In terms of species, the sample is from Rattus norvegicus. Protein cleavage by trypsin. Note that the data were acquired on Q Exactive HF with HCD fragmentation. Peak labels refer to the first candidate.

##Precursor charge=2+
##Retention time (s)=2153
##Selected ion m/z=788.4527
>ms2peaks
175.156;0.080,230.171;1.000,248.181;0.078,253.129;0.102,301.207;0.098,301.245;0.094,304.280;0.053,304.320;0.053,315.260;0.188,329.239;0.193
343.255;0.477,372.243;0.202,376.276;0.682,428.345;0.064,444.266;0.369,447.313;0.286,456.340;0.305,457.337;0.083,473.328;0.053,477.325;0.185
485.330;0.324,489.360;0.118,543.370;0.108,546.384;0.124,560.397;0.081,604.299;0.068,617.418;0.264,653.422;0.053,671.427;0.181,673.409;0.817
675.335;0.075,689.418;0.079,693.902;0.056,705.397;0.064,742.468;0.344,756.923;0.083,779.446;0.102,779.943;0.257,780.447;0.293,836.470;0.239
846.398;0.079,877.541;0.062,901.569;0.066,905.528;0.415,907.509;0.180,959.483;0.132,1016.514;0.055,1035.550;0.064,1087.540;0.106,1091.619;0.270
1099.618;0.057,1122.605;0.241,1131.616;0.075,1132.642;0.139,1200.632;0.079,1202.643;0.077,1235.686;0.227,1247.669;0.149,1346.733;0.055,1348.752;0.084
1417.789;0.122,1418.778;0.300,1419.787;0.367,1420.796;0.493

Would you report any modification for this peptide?
Yes, modified as follows: a TMT 6/10/11-plex tag on the N-terminus, carbamidomethylation on C3 and a TMT 6/10/11-plex tag on K11.

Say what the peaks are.
whole tag: 230.17
a1: 301.25
b1: 329.24
y1: 376.28
b2: 444.27
y2: 489.36
y3-NH3: 543.37
y3: 560.40
b3: 604.30
y4: 617.42
b4: 675.34
parent-H2O++: 779.45
parent-NH3++: 779.94
parent-NH3++ 13C: 780.45
b6: 846.40
y7: 901.57
b7: 959.48
b8: 1016.51
b9: 1087.54
y9: 1132.64
b10: 1200.63
y10: 1247.67

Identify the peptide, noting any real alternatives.
(+229.16)-VDC(+57.02)ANGIGALK(+229.16) (prob. 99%)